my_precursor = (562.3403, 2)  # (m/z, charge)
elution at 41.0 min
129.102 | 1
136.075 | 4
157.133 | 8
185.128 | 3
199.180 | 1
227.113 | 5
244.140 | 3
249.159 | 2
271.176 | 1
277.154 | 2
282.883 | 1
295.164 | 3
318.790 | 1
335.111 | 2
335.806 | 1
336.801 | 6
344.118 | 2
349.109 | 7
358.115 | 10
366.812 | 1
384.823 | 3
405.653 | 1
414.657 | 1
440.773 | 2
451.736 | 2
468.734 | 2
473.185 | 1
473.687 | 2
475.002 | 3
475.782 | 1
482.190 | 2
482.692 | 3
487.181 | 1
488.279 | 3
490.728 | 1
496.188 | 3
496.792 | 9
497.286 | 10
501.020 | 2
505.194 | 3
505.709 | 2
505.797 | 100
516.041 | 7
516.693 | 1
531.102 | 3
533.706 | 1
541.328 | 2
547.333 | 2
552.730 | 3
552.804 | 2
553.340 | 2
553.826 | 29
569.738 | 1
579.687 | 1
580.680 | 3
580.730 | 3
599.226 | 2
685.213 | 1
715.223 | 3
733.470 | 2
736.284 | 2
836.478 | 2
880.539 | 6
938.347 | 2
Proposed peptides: {"SRFGKFIRI": 0.99}
Calculated monoisotopic mass: 1122.6662 Da | Precursor error: -0.1 ppm | Intensity explained: 20% | Cleavages seen: 4 of 8 | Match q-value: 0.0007
Fragment annotation: y6 = 733.47 | y7 = 880.54 | y7 2+ = 440.77 | b2 = 244.14 | b7 = 836.48 | b8 2+ = 496.79 | y2-NH3 = 271.18 | b2-NH3 = 227.11 | b8-NH3 2+ = 488.28 | parent-NH3 2+ = 553.83

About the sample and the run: The biological material was derived from Homo sapiens. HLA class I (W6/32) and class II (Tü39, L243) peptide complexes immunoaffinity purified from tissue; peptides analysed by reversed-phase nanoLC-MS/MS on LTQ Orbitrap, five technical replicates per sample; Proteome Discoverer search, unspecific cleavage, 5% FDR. Proteolytic digestion was not part of the sample preparation. Fragment spectra were generated by HCD and measured on LTQ Orbitrap.